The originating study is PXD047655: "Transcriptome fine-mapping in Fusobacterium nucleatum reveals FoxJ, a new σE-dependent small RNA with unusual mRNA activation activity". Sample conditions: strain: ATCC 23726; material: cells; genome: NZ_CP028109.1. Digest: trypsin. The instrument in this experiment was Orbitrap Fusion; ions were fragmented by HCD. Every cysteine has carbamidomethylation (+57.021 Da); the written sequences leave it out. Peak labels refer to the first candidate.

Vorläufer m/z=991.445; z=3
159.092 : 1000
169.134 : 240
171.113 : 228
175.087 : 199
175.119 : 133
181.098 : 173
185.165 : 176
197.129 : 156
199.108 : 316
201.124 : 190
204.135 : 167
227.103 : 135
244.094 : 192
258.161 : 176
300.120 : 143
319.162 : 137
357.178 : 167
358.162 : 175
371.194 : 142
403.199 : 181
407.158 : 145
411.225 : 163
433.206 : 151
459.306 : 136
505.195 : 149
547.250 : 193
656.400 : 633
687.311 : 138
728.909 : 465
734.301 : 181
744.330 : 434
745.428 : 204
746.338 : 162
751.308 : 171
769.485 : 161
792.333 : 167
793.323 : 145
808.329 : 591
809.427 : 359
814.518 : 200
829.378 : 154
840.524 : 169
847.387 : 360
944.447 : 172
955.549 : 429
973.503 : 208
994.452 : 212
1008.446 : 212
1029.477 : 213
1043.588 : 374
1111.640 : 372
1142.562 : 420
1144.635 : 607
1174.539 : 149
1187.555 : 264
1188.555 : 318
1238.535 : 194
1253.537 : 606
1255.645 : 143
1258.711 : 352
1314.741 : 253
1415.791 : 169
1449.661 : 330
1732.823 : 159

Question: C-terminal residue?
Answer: Lysine, i.e. K.

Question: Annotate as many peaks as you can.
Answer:
- 204.135: y2 +GK
- 319.162: y3 +D
- 433.206: y4 +N
- 547.250: y5 +N
- 751.308: y7 +GM[+15.9949]
- 808.329: y8 +G
- 1008.446: y10 +SI
- 1238.535: y12 +TE
- 199.108: b2 +TP
- 734.301: b6
- 847.387: b7 +L
- 994.452: b8 +F
- 1253.537: b11 +SGD
- 1449.661: b13 +PV
- 687.311: y7-CH4SO
- 744.330: y8-CH4SO
- 944.447: y10-CH4SO
- 1174.539: y12-CH4SO
- 181.098: b2-H2O
- 829.378: b7-H2O
- 171.113: a2
- 357.178: int. DQL
- 407.158: int. YDQ
- 505.195: int. PEYD
- 746.338: int. PEYDQL
- 159.092: immonium W

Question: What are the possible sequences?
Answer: TPEYDQLFSGDPVWVTESIGGM[+15.9949]NNDGK - 99%

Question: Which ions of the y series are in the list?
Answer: y2, y3, y4, y5, y7, y8, y10 and y12.